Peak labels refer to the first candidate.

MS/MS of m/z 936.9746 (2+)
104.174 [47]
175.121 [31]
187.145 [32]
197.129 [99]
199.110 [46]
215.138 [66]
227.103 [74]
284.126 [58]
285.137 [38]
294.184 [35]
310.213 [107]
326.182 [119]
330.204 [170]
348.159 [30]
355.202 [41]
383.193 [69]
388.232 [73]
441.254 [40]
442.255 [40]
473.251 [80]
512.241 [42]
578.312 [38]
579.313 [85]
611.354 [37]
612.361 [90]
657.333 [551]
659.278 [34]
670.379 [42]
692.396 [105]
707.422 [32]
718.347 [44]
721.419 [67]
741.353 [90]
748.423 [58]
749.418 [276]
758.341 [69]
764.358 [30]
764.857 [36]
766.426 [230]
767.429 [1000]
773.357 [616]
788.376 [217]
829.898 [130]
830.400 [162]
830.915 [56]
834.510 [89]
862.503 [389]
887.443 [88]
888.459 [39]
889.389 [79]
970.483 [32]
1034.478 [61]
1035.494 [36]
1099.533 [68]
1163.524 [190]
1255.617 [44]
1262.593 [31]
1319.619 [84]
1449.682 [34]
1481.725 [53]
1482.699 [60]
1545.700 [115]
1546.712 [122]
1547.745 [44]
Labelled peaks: y1 +R 175.12; y3 +NV 388.23; y6 +PGD 657.33; y7 +M 788.38; y8 +V 887.44; y9 +M(+15.99) 1034.48; y10 +E 1163.52; y11 +V 1262.59; y12 +G 1319.62; y14 +PE 1545.70; y14++ 773.36; y15++ +L 829.90; b2 +IT 215.14; y9-CH4SO 970.48; y12-CH4SO 1255.62; y14-CH4SO++ 741.35; y14-H2O++ 764.36; b2-H2O 197.13; b3-H2O 310.21; b7-H2O 692.40; a2 187.15; int PEG 284.13; int PEGV 383.19; y14-H2O++ iso1 764.86; y15++ iso1 830.40; y14 iso1 1546.71
Candidate: ITLPEGVEM(+15.99)VMPGDNVR [90%]
PTMs: oxidation on M9; Chemical formula: C79H133N21O27S2; Calculated monoisotopic mass: 1871.9121 Da; Cleavages seen: 11 of 16; Protein match: Elongation factor Tu (tuf, A0A1M6M036); Location: 348-364; Observed mass: 1871.935 Da; Cleavage: one end was not made by the enzyme

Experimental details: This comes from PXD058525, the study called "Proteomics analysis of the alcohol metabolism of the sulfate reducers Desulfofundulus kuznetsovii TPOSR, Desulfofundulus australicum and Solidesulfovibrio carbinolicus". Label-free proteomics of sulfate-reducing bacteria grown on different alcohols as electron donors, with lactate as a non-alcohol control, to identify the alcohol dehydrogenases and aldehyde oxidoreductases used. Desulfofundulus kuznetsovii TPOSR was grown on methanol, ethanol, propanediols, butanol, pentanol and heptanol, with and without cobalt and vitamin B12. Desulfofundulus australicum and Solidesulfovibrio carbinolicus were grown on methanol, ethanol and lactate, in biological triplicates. The sample: organism: Desulfofundulus kuznetsovii; strain: TPOSR; material: cells; genotype: wild type; treatment: electron donor: butanol; dose: 5 mM; medium: sulfate basal medium with cobalt and vitamin B12; time: mid-exponential phase; setting: 55 °C. The proteins had been digested by trypsin. Tandem mass spectra were obtained on Orbitrap Exploris 480 by means of HCD fragmentation.